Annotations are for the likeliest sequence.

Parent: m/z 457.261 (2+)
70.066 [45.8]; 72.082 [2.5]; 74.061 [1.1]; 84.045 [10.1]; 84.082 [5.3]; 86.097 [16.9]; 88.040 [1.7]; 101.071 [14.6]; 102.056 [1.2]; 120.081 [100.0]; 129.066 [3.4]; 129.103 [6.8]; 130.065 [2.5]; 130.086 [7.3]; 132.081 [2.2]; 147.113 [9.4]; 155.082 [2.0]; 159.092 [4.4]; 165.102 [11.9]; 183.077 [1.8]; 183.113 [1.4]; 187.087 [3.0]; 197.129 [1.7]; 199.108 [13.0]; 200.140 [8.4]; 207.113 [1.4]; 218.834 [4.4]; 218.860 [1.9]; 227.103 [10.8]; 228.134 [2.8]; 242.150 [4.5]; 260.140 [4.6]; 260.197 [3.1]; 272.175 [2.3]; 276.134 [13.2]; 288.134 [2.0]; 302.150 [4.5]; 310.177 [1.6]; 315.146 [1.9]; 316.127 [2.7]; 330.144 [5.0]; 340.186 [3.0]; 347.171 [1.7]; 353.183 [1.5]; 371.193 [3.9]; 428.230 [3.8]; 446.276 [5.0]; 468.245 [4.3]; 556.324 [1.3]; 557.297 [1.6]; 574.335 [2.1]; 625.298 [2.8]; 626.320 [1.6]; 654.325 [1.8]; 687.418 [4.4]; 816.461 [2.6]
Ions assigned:
| m/z | ion |
|---|---|
| 147.11 | y1 +K |
| 260.20 | y2 +I |
| 446.28 | y3 +W |
| 574.34 | y4 +Q |
| 687.42 | y5 +I |
| 816.46 | y6 +E |
| 227.10 | b2 +PE |
| 340.19 | b3 +I |
| 468.25 | b4 +Q |
| 654.33 | b5 +W |
| 129.10 | y1-H2O |
| 130.09 | y1-NH3 |
| 556.32 | y4-H2O |
| 199.11 | a2 |
| 353.18 | int. EIQ-H2O |
| 371.19 | int. EIQ |
| 428.23 | int. IQW |
| 70.07 | P immonium |
| 84.05 | E-H2O immonium |
| 84.08 | K-NH3 immonium |
| 86.10 | L/I immonium |
| 101.07 | Q immonium |
| 102.06 | E immonium |
| 159.09 | W immonium |
Top hit: PEIQWIK
ID confidence: 99%
Mods: none | Bond coverage: 6 of 6 | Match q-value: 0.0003 | Organism: Drosophila melanogaster | Precursor neutral mass: 912.507 Da | Order not fixed by the main ion series: none

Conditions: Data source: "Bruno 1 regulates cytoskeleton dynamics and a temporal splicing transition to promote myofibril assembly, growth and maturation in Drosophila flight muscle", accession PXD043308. Derived from Drosophila melanogaster. Conditions of this sample: material: flight muscle. The enzyme used for digestion was trypsin. Recorded with HCD fragmentation (instrument: Q Exactive HF).